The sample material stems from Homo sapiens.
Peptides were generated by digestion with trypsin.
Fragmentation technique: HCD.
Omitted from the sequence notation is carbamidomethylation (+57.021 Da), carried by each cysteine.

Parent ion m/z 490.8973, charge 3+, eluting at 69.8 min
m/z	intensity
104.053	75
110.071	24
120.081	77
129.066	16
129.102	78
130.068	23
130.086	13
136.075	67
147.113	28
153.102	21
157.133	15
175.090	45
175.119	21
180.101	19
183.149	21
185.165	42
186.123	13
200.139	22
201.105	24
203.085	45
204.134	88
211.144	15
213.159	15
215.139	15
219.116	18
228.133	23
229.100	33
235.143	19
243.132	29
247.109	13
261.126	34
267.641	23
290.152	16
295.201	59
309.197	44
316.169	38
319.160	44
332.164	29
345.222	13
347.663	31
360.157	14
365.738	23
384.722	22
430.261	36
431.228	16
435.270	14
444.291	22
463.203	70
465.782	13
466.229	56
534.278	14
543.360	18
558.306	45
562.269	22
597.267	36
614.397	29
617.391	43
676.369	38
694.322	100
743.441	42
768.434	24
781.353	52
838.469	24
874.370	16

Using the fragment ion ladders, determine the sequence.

Precursor neutral mass is 1469.670 Da (m/z 490.8973, charge state 3+).

y series, reading in from the C-terminus, initial value water plus a proton (19.018):
y1 147.113: +128.095 = K
y2 204.134: +57.021 = G
y3 319.160: +115.026 = D
y4 466.229: +147.069 = F
y5 597.267: +131.038 = M
y6 694.322: +97.055 = P
y7 781.353: +87.031 = S
Difference between MH+ and the last y ion: 689.32 = a stretch of undetermined residues

b ladder (N-terminus first), start = proton (1.007):
b2 203.085: +202.078 = a mass that would fit A + M, or D + S, or T + T
b3 316.169: +113.084 = L/I
b4 463.203: +147.034 = M(+15.99)
b5 562.269: +99.066 = V

Joining the ladders at b 562.269 and y 781.353: 128.06 = Q

So far the sequence reads <gap 202.078>LM[Oxidation]VQSPMFDGK, with masses in place of the unread parts. Leu and Ile weigh the same, so both are written L.

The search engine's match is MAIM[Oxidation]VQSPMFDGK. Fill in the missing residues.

MA accounts for the 202.078 gap (calc. 202.078).
Calculated mass 1469.672 Da; observed 1469.670 Da.

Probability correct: 95%
Ions assigned:
M immonium 104.05
F immonium 120.08
y1-H2O 129.10
y1-NH3 130.09
y1 147.11
a2 175.09
y2-H2O 186.12
b2 203.09
y2 204.13
b3 316.17
y3 319.16
int AIM[Oxidation] 332.16
y6++ 347.66
int AIM[Oxidation]V 431.23
b4 463.20
y4 466.23
a5 534.28
b5 562.27
y5 597.27
y6 694.32
y7 781.35
Likely also present: IRLPHLEAVVIGR [z=3] - y1 175.12, y3 345.22, y4 444.29, y5 543.36, y6 614.40, b5 617.39, y7 743.44